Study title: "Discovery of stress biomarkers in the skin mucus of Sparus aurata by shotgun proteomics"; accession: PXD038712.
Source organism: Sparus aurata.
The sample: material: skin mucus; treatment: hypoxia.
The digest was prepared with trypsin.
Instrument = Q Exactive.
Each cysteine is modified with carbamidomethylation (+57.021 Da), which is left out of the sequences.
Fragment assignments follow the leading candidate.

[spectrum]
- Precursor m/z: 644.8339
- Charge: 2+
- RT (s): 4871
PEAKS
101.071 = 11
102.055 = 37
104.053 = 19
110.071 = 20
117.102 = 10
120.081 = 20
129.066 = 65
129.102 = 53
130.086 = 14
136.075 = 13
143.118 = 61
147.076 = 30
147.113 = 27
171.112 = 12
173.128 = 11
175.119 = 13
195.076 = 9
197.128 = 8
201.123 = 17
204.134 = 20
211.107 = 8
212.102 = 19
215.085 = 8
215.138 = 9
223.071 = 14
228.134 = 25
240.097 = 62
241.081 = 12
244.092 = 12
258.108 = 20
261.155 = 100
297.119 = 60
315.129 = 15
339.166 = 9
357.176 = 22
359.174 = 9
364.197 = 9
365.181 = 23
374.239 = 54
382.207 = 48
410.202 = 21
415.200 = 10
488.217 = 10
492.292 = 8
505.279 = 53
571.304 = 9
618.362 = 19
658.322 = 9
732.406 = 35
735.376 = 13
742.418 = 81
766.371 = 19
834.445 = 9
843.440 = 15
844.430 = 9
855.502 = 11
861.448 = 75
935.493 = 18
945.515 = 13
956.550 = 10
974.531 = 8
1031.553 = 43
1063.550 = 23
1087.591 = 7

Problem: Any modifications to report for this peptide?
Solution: No reportable modification.

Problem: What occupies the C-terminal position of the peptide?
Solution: Lysine, symbol K.

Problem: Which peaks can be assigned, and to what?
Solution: 147.113 [y1], 204.134 [y2], 261.155 [y3], 374.239 [y4], 505.279 [y5], 618.362 [y6], 732.406 [y7], 861.448 [y8], 974.531 [y9], 1031.553 [y10], 258.108 [b2], 315.129 [b3], 129.102 [y1-H2O], 130.086 [y1-NH3], 843.440 [y8-H2O], 571.304 [y11-H2O^2], 240.097 [b2-H2O], 241.081 [b2-NH3], 297.119 [b3-H2O], 410.202 [b4-H2O], 766.371 [b7-H2O], 102.055 [a1], 143.118 [GI-CO internal], 171.112 [GI internal], 228.134 [NI internal], 244.092 [EN internal], 339.166 [IEN-H2O internal], 357.176 [IEN internal], 359.174 [NIM internal], 488.217 [ENIM internal], 101.071 [imm. Q], 104.053 [imm. M]

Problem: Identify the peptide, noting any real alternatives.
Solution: EQGIENIMIGGK, near certain, 99%
Another precursor seems to contribute: VTMTLPVVNSAR, 2+, precursor 644.36. Ions: 175.119 [y1], 201.123 [b2], 742.418 [b7], 855.502 [y8], 956.550 [y9], 1087.591 [y10]